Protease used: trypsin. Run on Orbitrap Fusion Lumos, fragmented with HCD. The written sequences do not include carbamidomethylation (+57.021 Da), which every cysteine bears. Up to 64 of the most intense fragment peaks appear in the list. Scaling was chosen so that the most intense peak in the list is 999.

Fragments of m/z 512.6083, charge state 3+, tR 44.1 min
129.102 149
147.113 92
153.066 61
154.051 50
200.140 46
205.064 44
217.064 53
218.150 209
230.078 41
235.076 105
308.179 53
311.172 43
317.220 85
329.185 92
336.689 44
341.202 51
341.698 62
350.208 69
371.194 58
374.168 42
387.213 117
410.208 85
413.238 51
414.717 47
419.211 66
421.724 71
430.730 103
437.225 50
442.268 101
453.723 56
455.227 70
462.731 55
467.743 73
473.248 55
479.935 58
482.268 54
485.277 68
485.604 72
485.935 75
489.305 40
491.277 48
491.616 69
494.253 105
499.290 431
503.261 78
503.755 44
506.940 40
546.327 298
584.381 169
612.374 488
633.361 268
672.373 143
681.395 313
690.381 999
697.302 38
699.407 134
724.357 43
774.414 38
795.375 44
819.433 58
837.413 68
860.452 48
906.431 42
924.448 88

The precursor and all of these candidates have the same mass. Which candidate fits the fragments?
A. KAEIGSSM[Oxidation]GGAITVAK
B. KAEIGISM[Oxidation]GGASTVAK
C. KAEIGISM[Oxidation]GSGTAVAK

The answer is C. The counts of b and y ions that match are 7 for A, 16 for B and 18 for C.

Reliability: very high
Peak labels:
y1 147.113
y2 218.150
y3 317.220
y5 489.305
y6 546.327
y7 633.361
y8 690.381
y9 837.413
y9^2 419.211
y10 924.448
y10^2 462.731
b2 200.140
b3 329.185
b4 442.268
b5 499.290
b6 612.374
b7 699.407
b7^2 350.208
y1-H2O 129.102
y7-H2O^2 308.179
y8-H2O 672.373
y8-H2O^2 336.689
y9-CH4SO^2 387.213
y9-H2O^2 410.208
y10-CH4SO 860.452
y10-H2O 906.431
y10-CH4SO^2 430.730
y10-H2O^2 453.723
b3-H2O 311.172
b5-NH3 482.268
b7-H2O 681.395
b7-H2O^2 341.202
b7-NH3^2 341.698
b8-H2O^2 414.717
a6 584.381
prec-CH4SO^3 491.277
prec-NH3^3 506.940
int(M[Oxidation]G) 205.064
int(SM[Oxidation]-H2O) 217.064
int(SM[Oxidation]) 235.076
int(AEIG) 371.194
int(EIGI) 413.238
prec-CH4SO^3 isotope 491.616